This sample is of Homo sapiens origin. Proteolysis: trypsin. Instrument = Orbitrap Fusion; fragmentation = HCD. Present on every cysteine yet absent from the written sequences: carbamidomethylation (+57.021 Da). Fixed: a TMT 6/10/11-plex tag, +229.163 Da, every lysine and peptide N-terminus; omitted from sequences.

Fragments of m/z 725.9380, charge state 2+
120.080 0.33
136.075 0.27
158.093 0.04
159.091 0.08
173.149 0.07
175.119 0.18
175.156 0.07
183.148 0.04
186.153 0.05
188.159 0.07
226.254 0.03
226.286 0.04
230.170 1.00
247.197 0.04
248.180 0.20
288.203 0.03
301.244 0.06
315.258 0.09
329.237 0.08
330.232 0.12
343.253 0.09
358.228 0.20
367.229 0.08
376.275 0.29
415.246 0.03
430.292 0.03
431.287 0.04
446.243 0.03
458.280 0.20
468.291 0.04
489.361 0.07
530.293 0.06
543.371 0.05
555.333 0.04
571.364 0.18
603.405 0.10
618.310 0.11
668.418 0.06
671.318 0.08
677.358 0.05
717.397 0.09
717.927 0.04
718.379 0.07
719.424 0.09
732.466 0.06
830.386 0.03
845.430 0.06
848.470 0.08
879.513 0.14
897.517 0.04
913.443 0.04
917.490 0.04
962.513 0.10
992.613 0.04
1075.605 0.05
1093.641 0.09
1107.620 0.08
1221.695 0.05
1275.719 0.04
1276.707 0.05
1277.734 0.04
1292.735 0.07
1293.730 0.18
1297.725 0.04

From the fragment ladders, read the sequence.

In neutral form, the 2+ precursor at m/z 725.9380 has a mass of 1449.861 Da.

y-ion ladder, read starting at the C-terminus, from H2O plus a proton (19.018):
y1 376.275: +357.257 = K(+229.16)
y2 489.361: +113.086 = L/I
y3 603.405: +114.044 = N
y5 879.513: +276.108 = a gap that may be E + F (this step gives no order)
y6 992.613: +113.100 = L/I
The last y ion falls 458.26 short of MH+, which corresponds to a gap that may be Q + T, after taking off the terminal +229.16 (this step gives no order)

We read the b series from the N-terminus, starting from a proton (1.007):
b1 358.228: +357.221 = Q with the terminal +229.16
b ion 719.424: +361.196 = a stretch of undetermined residues
b ion 848.470: +129.046 = E
b ion 962.513: +114.043 = N
b ion 1075.605: +113.092 = L/I
From the last b ion to the whole peptide (MH+, less water): 357.25 = K(+229.16)

The complement of y 992.613 lies 101.03 from b 358.228: T
The complement of y 879.513 lies 147.06 from b 719.424: F

Match: QTIFENLK, calculated mass 1449.860 Da. The mass differences alone cannot distinguish L from I.

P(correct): 99%
Fragment assignments:
- 120.080: immonium F
- 230.170: cleaved tag
- 330.232: a1
- 358.228: b1
- 376.275: y1
- 431.287: a2
- 489.361: y2
- 555.333: b3-NH3
- 603.405: y3
- 719.424: b4
- 848.470: b5
- 879.513: y5
- 962.513: b6
- 992.613: y6
- 1075.605: b7
- 1093.641: y7